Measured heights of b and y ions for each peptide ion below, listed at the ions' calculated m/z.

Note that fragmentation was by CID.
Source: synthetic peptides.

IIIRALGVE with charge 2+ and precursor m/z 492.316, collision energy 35
[148.060, 200] <y1+>, [227.175, 260] <b2+>, [247.129, 60] <y2+>,
[304.150, 260] <y3+>, [340.259, 30] <b3+>, [340.745, 50] <b6++>,
[369.255, 20] <b7++>, [379.232, 30] <y7++>, [417.234, 60] <y4+>,
[418.789, 280] <b8++>, [435.774, 30] <y8++>, [496.361, 20] <b4+>,
[567.398, 70] <b5+>, [644.373, 120] <y6+>, [680.482, 829] <b6+>,
[737.503, 170] <b7+>, [757.457, 999] <y7+>, [836.572, 889] <b8+>,
[870.541, 50] <y8+>

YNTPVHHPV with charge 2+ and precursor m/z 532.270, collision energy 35
[215.139, 270] <y2+>, [245.132, 10] <y4++>, [278.114, 170] <b2+>,
[294.666, 20] <y5++>, [343.193, 140] <y6++>, [352.198, 140] <y3+>,
[356.674, 30] <b6++>, [379.161, 360] <b3+>, [393.716, 280] <y7++>,
[425.204, 60] <b7++>, [450.738, 30] <y8++>, [473.730, 320] <b8++>,
[476.214, 90] <b4+>, [489.257, 160] <y4+>, [575.282, 50] <b5+>,
[588.325, 40] <y5+>, [685.378, 999] <y6+>, [712.341, 50] <b6+>,
[786.426, 100] <y7+>, [849.400, 350] <b7+>

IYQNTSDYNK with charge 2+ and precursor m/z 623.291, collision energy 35
[261.156, 90] <y2+>, [277.155, 260] <b2+>, [364.167, 30] <y6++>,
[405.213, 220] <b3+>, [421.188, 10] <y7++>, [424.219, 190] <y3+>,
[485.217, 420] <y8++>, [519.256, 110] <b4+>, [539.246, 210] <y4+>,
[566.749, 410] <y9++>, [626.278, 10] <y5+>, [707.336, 40] <b6+>,
[727.326, 260] <y6+>, [822.363, 150] <b7+>, [841.369, 829] <y7+>,
[969.427, 999] <y8+>, [985.426, 100] <b8+>, [1099.469, 90] <b9+>,
[1132.491, 100] <y9+>

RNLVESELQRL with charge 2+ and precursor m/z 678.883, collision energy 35
[271.151, 143] <b2+>, [384.235, 71] <b3+>, [416.262, 143] <y3+>,
[483.304, 285] <b4+>, [529.346, 785] <y4+>, [612.346, 856] <b5+>,
[613.336, 999] <b10++>, [658.388, 71] <y5+>, [699.378, 71] <b6+>,
[745.420, 785] <y6+>, [828.421, 928] <b7+>, [874.463, 143] <y7+>,
[941.505, 357] <b8+>, [973.531, 143] <y8+>, [1069.564, 357] <b9+>,
[1086.615, 214] <y9+>, [1200.658, 357] <y10+>

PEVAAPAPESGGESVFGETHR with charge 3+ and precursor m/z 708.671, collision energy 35
[227.103, 51] <b2+>, [326.171, 68] <b3+>, [397.208, 34] <b4+>,
[468.245, 135] <b5+>, [599.290, 34] <y5+>, [636.335, 34] <b7+>,
[696.313, 34] <y13++>, [744.839, 102] <y14++>, [746.358, 68] <y6+>,
[780.358, 17] <y15++>, [828.884, 999] <y16++>, [864.403, 220] <y17++>,
[899.921, 254] <y18++>, [949.463, 288] <b10+>, [975.447, 17] <b20++>,
[1013.977, 34] <y20++>

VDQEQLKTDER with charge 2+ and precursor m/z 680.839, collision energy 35
[304.162, 989] <y2+>, [343.161, 30] <b3+>, [419.188, 50] <y3+>,
[472.204, 40] <b4+>, [509.762, 30] <y8++>, [520.236, 210] <y4+>,
[573.791, 549] <y9++>, [600.262, 40] <b5+>, [631.305, 160] <y10++>,
[648.331, 270] <y5+>, [713.346, 80] <b6+>, [761.415, 180] <y6+>,
[841.441, 30] <b7+>, [889.474, 150] <y7+>, [942.489, 40] <b8+>,
[1018.516, 90] <y8+>, [1057.516, 999] <b9+>, [1146.575, 10] <y9+>,
[1186.559, 50] <b10+>

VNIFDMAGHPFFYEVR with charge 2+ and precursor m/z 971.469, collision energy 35
[274.187, 20] <y2+>, [327.203, 20] <b3+>, [403.230, 20] <y3+>,
[474.271, 10] <b4+>, [547.775, 10] <y8++>, [566.293, 70] <y4+>,
[589.298, 20] <b5+>, [615.292, 10] <b11++>, [677.324, 70] <y11++>,
[713.362, 70] <y5+>, [720.339, 20] <b6+>, [734.838, 50] <y12++>,
[791.376, 50] <b7+>, [808.372, 130] <y13++>, [848.397, 120] <b8+>,
[860.430, 40] <y6+>, [864.914, 130] <y14++>, [884.414, 10] <b15++>,
[921.935, 20] <y15++>, [957.483, 999] <y7+>, [985.456, 240] <b9+>,
[1082.509, 10] <b10+>, [1094.542, 210] <y8+>, [1151.563, 420] <y9+>,
[1222.600, 230] <y10+>, [1229.577, 60] <b11+>, [1353.641, 130] <y11+>,
[1376.646, 50] <b12+>, [1468.668, 80] <y12+>, [1539.709, 30] <b13+>,
[1615.736, 40] <y13+>, [1668.752, 90] <b14+>, [1767.820, 30] <b15+>

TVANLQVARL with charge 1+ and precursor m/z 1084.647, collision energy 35
[458.309, 60] <y4+>, [499.287, 140] <b5+>, [586.367, 110] <y5+>,
[627.346, 80] <b6+>, [699.451, 210] <y6+>, [726.414, 170] <b7+>,
[797.452, 70] <b8+>, [813.494, 140] <y7+>, [884.531, 60] <y8+>,
[953.553, 999] <b9+>, [983.600, 110] <y9+>